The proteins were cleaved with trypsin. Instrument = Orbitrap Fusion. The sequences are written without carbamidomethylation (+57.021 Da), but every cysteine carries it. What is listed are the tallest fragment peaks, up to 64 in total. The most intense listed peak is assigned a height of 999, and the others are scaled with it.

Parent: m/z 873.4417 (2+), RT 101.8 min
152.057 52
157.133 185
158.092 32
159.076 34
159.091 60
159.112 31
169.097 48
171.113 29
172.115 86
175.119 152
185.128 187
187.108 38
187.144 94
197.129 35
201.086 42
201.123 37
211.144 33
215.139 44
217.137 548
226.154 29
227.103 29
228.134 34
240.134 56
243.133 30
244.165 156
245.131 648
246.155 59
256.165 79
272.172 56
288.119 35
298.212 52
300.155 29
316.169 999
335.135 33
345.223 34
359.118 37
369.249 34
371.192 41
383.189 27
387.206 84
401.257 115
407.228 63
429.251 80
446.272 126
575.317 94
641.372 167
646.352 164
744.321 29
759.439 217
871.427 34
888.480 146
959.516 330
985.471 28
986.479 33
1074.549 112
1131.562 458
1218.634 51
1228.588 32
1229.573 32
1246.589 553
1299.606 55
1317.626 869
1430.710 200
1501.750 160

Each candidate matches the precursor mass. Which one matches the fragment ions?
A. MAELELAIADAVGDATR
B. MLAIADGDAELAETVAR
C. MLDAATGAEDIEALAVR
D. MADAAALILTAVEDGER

Select B (MLAIADGDAELAETVAR). b and y ion matches: 1 for A, 18 for B, 4 for C and 1 for D.

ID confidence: very high
Marked peaks: [(175.119, "y1"), (246.155, "y2"), (345.223, "y3"), (446.272, "y4"), (575.317, "y5"), (646.352, "y6"), (759.439, "y7"), (888.480, "y8"), (959.516, "y9"), (1074.549, "y10"), (1131.562, "y11"), (1246.589, "y12"), (1317.626, "y13"), (1430.710, "y14"), (1501.750, "y15"), (245.131, "b2"), (316.169, "b3"), (429.251, "b4"), (158.092, "y1-NH3"), (1228.588, "y12-H2O"), (1229.573, "y12-NH3"), (1299.606, "y13-H2O"), (217.137, "a2"), (401.257, "a4"), (157.133, "internal LA-CO"), (171.113, "internal VA"), (185.128, "internal LA"), (201.086, "internal AE"), (201.123, "internal TV"), (215.139, "internal EL-CO"), (243.133, "internal EL"), (256.165, "internal AIA"), (298.212, "internal LAI"), (300.155, "internal IAD"), (359.118, "internal ADGD"), (369.249, "internal LAIA"), (371.192, "internal AIAD")]